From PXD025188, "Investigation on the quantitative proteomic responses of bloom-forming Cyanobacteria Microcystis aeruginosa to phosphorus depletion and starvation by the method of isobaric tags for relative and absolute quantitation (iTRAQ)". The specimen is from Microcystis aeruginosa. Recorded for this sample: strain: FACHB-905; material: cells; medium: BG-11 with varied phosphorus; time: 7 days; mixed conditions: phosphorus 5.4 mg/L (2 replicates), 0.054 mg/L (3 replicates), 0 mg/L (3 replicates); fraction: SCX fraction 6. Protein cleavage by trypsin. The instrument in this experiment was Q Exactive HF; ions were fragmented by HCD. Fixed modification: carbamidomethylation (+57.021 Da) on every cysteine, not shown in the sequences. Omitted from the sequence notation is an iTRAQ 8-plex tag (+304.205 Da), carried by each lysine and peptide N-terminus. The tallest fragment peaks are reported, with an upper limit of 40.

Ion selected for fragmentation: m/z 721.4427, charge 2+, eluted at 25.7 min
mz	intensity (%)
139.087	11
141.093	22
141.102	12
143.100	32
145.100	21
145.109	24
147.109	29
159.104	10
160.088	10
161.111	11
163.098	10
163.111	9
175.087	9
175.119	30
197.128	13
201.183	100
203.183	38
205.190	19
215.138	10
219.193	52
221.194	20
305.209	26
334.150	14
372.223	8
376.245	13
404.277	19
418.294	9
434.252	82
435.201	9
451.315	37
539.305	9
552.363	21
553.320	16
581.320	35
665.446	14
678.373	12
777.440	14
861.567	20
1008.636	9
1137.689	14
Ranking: {"EFPVITK": "99%"}
Mods: only the fixed ones
Error: -6.5 ppm
Matched intensity: 33%
Bond coverage: 6 of 6
Protein: Extracellular solute-binding protein (MAE_05240, B0JP35)
Location: 139-145
Taxon: Microcystis aeruginosa
Measured neutral mass: 1440.871 Da
Residues the ladder does not order: none
Peak labels: 451.315 = y1 | 552.363 = y2 | 665.446 = y3 | 861.567 = y5 | 1008.636 = y6 | 434.252 = b1 | 581.320 = b2 | 678.373 = b3 | 777.440 = b4 | 553.320 = a2 | 305.209 = tag ion